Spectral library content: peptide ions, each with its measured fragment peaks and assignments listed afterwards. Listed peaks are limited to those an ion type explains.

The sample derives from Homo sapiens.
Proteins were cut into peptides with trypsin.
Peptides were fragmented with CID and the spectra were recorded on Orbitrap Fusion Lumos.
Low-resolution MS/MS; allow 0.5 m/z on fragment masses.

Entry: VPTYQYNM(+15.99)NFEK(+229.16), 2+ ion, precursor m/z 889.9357
m/z=376.3 | h=35 | label=y1
m/z=433.2 | h=10 | label=a4
m/z=461.3 | h=9 | label=b4
m/z=505.4 | h=39 | label=y2
m/z=571.4 | h=6 | label=b5-H2O
m/z=589.4 | h=21 | label=b5
m/z=652.5 | h=24 | label=y3
m/z=653.4 | h=11 | label=y3 M+1
m/z=659.9 | h=11 | label=y8++
m/z=741.4 | h=22 | label=y9++
m/z=752.5 | h=28 | label=b6
m/z=766.5 | h=43 | label=y4
m/z=783.0 | h=11 | label=y10-H2O++
m/z=791.9 | h=13 | label=y10++
m/z=840.6 | h=87 | label=y11++
m/z=849.5 | h=52 | label=b7-NH3
m/z=866.4 | h=16 | label=b7
m/z=867.4 | h=10 | label=b7 M+1
m/z=881.1 | h=33 | label=prec-H2O++
m/z=913.6 | h=29 | label=y5
m/z=1013.5 | h=9 | label=b8
m/z=1027.6 | h=79 | label=y6
m/z=1190.7 | h=100 | label=y7
m/z=1191.5 | h=8 | label=y7 M+1
m/z=1257.6 | h=6 | label=b10-NH3
m/z=1274.6 | h=8 | label=b10
m/z=1301.7 | h=9 | label=y8-NH3
m/z=1318.7 | h=56 | label=y8
m/z=1403.8 | h=16 | label=b11
m/z=1404.6 | h=6 | label=b11 M+1
m/z=1481.8 | h=21 | label=y9
m/z=1582.8 | h=21 | label=y10
Match confidence: 99%

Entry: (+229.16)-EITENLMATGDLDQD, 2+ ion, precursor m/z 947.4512
m/z=377.1 | h=6 | label=y3
m/z=472.4 | h=6 | label=b2
m/z=490.3 | h=15 | label=y4
m/z=573.3 | h=6 | label=b3
m/z=662.3 | h=28 | label=y6
m/z=702.6 | h=21 | label=b4
m/z=745.4 | h=5 | label=y7-H2O
m/z=763.4 | h=66 | label=y7
m/z=816.5 | h=31 | label=b5
m/z=834.4 | h=55 | label=y8
m/z=835.3 | h=4 | label=y8 M+1
m/z=929.6 | h=59 | label=b6
m/z=938.7 | h=12 | label=prec-H2O++
m/z=965.5 | h=19 | label=y9
m/z=1060.7 | h=100 | label=b7
m/z=1061.6 | h=5 | label=b7 M+1
m/z=1078.5 | h=9 | label=y10
m/z=1131.7 | h=99 | label=b8
m/z=1132.7 | h=3 | label=b8 M+1
m/z=1192.6 | h=12 | label=y11
m/z=1232.8 | h=76 | label=b9
m/z=1289.8 | h=7 | label=b10
m/z=1321.7 | h=4 | label=y12
m/z=1404.8 | h=22 | label=b11
m/z=1422.7 | h=6 | label=y13
m/z=1517.9 | h=24 | label=b12
m/z=1614.9 | h=3 | label=b13-H2O
m/z=1632.9 | h=12 | label=b13
Match confidence: 99%

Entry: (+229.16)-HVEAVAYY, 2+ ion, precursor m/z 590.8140
m/z=182.1 | h=1 | label=y1
m/z=333.8 | h=3 | label=b4++
m/z=345.2 | h=22 | label=y2
m/z=383.3 | h=17 | label=b5++
m/z=416.2 | h=8 | label=y3
m/z=418.8 | h=100 | label=b6++
m/z=466.3 | h=2 | label=b2
m/z=500.3 | h=51 | label=b7++
m/z=581.9 | h=5 | label=prec-H2O++
m/z=666.4 | h=4 | label=b4
m/z=765.5 | h=28 | label=b5
m/z=836.6 | h=69 | label=b6
m/z=837.6 | h=2 | label=b6 M+1
m/z=999.6 | h=5 | label=b7
Match confidence: 99%

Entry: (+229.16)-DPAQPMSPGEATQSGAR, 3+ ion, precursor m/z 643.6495
m/z=303.2 | h=6 | label=y3
m/z=345.3 | h=38 | label=b1
m/z=369.8 | h=27 | label=b5++
m/z=390.3 | h=16 | label=y4
m/z=435.2 | h=15 | label=b6++
m/z=442.3 | h=5 | label=b2
m/z=487.3 | h=100 | label=y10++
m/z=495.3 | h=5 | label=b3-H2O
m/z=513.3 | h=27 | label=b3
m/z=518.4 | h=18 | label=y5
m/z=521.9 | h=15 | label=y11-H2O++
m/z=530.8 | h=57 | label=y11++
m/z=613.4 | h=40 | label=a4
m/z=619.4 | h=22 | label=y6
m/z=635.9 | h=17 | label=y13-H2O++
m/z=690.5 | h=17 | label=y7
m/z=706.4 | h=6 | label=b12++
m/z=761.5 | h=4 | label=b13-H2O++
m/z=770.5 | h=4 | label=b13++
m/z=814.0 | h=21 | label=b14++
m/z=819.6 | h=5 | label=y8
m/z=833.5 | h=4 | label=b15-H2O++
m/z=869.5 | h=24 | label=b6
m/z=876.5 | h=12 | label=y9
m/z=878.1 | h=5 | label=b16++
m/z=938.5 | h=6 | label=b7-H2O
m/z=955.5 | h=8 | label=y10-H2O
m/z=956.6 | h=62 | label=b7
m/z=957.7 | h=4 | label=b7 M+1
m/z=973.6 | h=72 | label=y10
m/z=974.5 | h=5 | label=y10 M+1
m/z=1060.6 | h=35 | label=y11
m/z=1288.7 | h=5 | label=y13
Match confidence: 99%

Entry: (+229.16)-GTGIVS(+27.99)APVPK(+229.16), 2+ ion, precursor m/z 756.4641
m/z=287.2 | h=5 | label=b1
m/z=376.3 | h=45 | label=y1
m/z=377.4 | h=8 | label=y1 M+1
m/z=445.3 | h=7 | label=b3
m/z=473.4 | h=100 | label=y2
m/z=530.4 | h=8 | label=a4
m/z=558.4 | h=20 | label=b4
m/z=639.4 | h=5 | label=b5-H2O
m/z=657.5 | h=21 | label=b5
m/z=669.6 | h=23 | label=y4
m/z=740.6 | h=6 | label=y5
m/z=747.5 | h=21 | label=prec-H2O++
m/z=772.6 | h=11 | label=b6
m/z=837.5 | h=6 | label=y6-H2O
m/z=843.6 | h=24 | label=b7
m/z=855.5 | h=12 | label=y6
m/z=912.6 | h=5 | label=a8
m/z=940.7 | h=6 | label=b8
m/z=954.7 | h=18 | label=y7
m/z=1011.7 | h=18 | label=a9
m/z=1039.8 | h=74 | label=b9
m/z=1124.7 | h=5 | label=y9
m/z=1136.6 | h=55 | label=b10
m/z=1225.7 | h=11 | label=y10
Match confidence: 90%